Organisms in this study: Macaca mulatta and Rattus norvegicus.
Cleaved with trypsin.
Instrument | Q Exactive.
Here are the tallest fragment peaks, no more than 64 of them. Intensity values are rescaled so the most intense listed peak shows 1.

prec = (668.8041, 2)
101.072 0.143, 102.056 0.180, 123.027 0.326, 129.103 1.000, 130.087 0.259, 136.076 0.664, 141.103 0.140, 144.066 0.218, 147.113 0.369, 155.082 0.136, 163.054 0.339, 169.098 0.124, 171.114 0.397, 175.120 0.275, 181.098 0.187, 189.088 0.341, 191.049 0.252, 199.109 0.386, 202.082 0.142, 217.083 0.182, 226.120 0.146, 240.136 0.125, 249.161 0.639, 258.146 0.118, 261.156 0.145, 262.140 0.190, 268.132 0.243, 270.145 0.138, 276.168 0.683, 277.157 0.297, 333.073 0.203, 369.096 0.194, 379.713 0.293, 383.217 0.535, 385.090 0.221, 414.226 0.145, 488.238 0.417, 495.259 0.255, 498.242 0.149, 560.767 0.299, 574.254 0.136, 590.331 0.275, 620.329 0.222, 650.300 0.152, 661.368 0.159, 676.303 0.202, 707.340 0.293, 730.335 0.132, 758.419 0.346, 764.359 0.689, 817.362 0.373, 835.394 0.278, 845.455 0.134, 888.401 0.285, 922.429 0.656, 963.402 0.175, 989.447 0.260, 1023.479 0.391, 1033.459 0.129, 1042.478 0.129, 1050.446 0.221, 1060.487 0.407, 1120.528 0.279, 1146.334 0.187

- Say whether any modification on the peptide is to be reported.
  Yes, the peptide has deamidation on N9.

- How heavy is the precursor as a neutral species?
  Multiplying (m/z − 1.00728) by 2 gives a neutral mass of 1335.594 Da.

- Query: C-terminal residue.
  Lysine, i.e. K.

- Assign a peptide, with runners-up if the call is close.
  DTPTSAGPN[Deamidated]SFNK - 90%; or DTPTSAGPNSFN[Deamidated]K - 5%
Same sequence; the site is what is uncertain.

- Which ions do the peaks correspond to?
  y1-H2O = 129.103; y1-NH3 = 130.087; y1 = 147.113; a2 = 189.088; b2 = 217.083; AGP internal = 226.120; y2 = 261.156; y4 = 495.259; y11²⁺ = 560.767; y6 = 707.340; y7 = 764.359; y8 = 835.394; y9 = 922.429; y10 = 1023.479; y11 = 1120.528

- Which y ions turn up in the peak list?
  y1, y2, y4, y6, y7, y8, y9, y10 and y11.

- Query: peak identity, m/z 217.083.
  Identity of m/z 217.083: b2 - the first 2 residues (DT), charge 1+.